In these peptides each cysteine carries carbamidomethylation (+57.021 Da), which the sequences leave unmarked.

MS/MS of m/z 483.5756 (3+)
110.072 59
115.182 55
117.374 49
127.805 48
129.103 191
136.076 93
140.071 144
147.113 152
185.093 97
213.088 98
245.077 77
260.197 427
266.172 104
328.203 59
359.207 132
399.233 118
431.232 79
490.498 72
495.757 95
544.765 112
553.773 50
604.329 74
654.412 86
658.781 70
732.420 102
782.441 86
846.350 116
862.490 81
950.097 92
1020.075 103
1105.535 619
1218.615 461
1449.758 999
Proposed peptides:
1) ETLDEEKQTDLK	0.99
Modifications: none | Formula: C60H101N15O26 | Precursor mass error: +0.5 ppm | Matched intensity: 48% | Bond coverage: 8 of 11 | Precursor neutral mass: 1447.705 Da
Annotated peaks: y1+ 147.113, y2+ 260.197, y5+ 604.329, y6+ 732.420, y7++ 431.232, y8++ 495.757, y9+ 1105.535, y10+ 1218.615, y1-H2O+ 129.103, y9-NH3++ 544.765, b2-H2O+ 213.088, int DE 245.077

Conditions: Sampled organism(s): Salmonella enterica subsp. enterica serovar Typhimurium str. 14028S. Sample details: strain: 14028s (NCTC 12023); genotype: wild type; material: whole cell lysate; treatment: growth temperature 20 °C; medium: LB medium. The proteins underwent trypsin digestion. The mass spectrometer used for acquisition was Q Exactive.